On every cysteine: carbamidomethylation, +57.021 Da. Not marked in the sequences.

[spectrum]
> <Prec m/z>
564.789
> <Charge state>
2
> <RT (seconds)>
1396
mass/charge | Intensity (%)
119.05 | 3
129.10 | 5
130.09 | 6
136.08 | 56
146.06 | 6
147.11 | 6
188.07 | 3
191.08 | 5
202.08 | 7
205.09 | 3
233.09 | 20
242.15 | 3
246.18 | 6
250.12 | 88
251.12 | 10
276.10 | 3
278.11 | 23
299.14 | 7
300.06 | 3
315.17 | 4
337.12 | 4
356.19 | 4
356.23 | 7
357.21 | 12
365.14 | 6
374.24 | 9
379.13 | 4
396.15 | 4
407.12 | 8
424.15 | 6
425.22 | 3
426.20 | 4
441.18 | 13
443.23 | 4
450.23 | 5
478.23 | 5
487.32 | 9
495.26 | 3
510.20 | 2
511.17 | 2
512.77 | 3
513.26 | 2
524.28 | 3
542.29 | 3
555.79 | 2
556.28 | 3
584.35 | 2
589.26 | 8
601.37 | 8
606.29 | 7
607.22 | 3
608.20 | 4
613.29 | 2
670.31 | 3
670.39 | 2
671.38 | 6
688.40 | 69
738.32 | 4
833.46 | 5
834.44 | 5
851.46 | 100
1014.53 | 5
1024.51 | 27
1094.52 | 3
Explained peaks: 147.11 y1 +K, 246.18 y2 +V, 374.24 y3 +Q, 487.32 y4 +L, 601.37 y5 +N, 688.40 y6 +S, 851.46 y7 +Y, 1014.53 y8 +Y, 278.11 b2 +NY, 441.18 b3 +Y, 130.09 y1-NH3, 356.23 y3-H2O, 357.21 y3-NH3, 584.35 y5-NH3, 670.39 y6-H2O, 671.38 y6-NH3, 833.46 y7-H2O, 834.44 y7-NH3, 424.15 b3-NH3, 510.20 b4-H2O, 511.17 b4-NH3, 738.32 b6-NH3, 250.12 a2, 555.79 precursor-H2O 2+, 556.28 precursor-NH3 2+, 202.08 internal SN, 242.15 internal LQ, 356.19 internal NLQ, 443.23 internal SNLQ, 478.23 internal YSNL, 136.08 imm. Y
Leading candidate: NYYSNLQVK 0.99
Chemical formula: C51H77N13O16
Theoretical neutral mass: 1127.5611 Da
Backbone bonds with an ion: 8 of 8
Protein match: Peroxidase (A0A076L4T4)
Residues: 238-246
Species: Cicer arietinum
Stretches of unproven order: none

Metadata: Taxon: Cicer arietinum. Phosphoproteome study of chickpea seeds across three sequential developmental phases (nutrient synthesis, accumulation and utilization), spanning the photoheterotrophic developing seed to mature and germinating seeds. TiO2-enriched phosphopeptides from each phase were analysed in triplicate. The protein sample was treated with trypsin for digestion. Tandem mass spectra were obtained on TripleTOF 6600.